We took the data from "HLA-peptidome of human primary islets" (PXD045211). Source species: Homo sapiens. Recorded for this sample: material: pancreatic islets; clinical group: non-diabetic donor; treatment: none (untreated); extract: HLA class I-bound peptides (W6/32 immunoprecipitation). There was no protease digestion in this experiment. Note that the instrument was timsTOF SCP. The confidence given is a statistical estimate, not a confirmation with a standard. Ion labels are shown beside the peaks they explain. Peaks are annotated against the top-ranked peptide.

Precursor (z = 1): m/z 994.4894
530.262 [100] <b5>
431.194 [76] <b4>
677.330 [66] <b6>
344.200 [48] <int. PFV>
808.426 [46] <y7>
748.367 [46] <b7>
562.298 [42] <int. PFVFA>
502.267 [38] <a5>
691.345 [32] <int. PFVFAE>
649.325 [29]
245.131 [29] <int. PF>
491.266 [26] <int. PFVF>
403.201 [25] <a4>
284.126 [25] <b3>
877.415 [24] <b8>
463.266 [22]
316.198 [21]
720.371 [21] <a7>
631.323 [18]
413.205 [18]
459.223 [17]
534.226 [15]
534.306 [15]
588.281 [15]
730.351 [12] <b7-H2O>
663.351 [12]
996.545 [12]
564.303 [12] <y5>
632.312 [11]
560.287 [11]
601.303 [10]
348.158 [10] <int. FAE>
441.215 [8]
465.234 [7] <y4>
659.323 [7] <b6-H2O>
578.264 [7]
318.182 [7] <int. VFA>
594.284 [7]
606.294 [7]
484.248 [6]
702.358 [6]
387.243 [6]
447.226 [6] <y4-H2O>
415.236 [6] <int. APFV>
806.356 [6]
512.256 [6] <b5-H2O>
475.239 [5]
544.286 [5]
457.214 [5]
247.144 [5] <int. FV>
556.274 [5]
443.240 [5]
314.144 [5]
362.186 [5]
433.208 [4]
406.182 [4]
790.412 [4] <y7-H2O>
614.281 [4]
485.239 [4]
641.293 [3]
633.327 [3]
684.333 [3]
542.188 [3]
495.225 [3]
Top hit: DAPFVFAEV, probability 99%
Mods: none
Molecular formula: C48H67N9O14
Monoisotopic mass: 993.4807 Da
Mass error: +1.4 ppm
Intensity explained: 68%
Bonds covered: 7 of 8
Order not shown by the fragments: D1-A2